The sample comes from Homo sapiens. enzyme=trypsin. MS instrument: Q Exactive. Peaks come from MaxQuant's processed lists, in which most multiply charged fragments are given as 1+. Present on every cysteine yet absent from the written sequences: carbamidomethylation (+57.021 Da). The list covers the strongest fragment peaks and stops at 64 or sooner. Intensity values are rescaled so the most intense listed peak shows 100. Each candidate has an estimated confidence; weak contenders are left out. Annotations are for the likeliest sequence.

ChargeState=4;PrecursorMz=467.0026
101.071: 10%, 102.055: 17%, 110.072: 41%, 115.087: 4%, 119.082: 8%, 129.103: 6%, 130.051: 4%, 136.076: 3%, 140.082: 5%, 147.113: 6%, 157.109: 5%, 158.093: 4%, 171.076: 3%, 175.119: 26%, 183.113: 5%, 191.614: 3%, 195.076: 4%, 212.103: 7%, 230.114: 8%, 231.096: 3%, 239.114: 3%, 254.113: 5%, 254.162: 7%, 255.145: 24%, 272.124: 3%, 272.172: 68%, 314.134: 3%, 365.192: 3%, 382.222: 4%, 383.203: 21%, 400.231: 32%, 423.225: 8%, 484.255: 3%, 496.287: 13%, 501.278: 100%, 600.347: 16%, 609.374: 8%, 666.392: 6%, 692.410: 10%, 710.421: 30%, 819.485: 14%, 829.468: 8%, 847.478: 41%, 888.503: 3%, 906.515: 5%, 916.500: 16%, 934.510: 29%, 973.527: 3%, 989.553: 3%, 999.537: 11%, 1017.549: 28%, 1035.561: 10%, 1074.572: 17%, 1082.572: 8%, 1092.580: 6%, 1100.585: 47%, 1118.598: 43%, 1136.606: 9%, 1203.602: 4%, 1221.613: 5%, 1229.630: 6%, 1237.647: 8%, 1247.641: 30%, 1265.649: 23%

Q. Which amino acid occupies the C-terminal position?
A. Arginine, symbol R.

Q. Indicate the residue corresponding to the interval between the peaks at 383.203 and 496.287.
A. Spacing 113.084 -> leucine or isoleucine (L/I), residue mass 113.084.

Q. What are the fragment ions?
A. 175.119 is y1; 272.172 is y2; 400.231 is y3; 501.278 is y4; 600.347 is y5; 254.162 is b2; 383.203 is b3; 496.287 is b4; 609.374 is b5; 710.421 is b6; 847.478 is b7; 934.510 is b8; 1035.561 is b9; 1136.606 is b10; 1265.649 is b11; 157.109 is y1-H2O; 158.093 is y1-NH3; 255.145 is y2-NH3; 382.222 is y3-H2O; 484.255 is y4-NH3; 692.410 is b6-H2O; 829.468 is b7-H2O; 916.500 is b8-H2O; 1017.549 is b9-H2O; 1118.598 is b10-H2O; 1247.641 is b11-H2O; 819.485 is a7; 906.515 is a8; 1237.647 is a11; 212.103 is int(TQ-H2O); 230.114 is int(TQ); 231.096 is int(TE); 239.114 is int(TH); 101.071 is Imm-Q; 102.055 is Imm-E; 110.072 is Imm-H

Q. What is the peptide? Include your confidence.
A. RPELLTHSTTEVTQPR, 99%

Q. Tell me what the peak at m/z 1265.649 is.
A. The ion b11 accounts for m/z 1265.649: the first 11 residues (RPELLTHSTTE), charge 1+.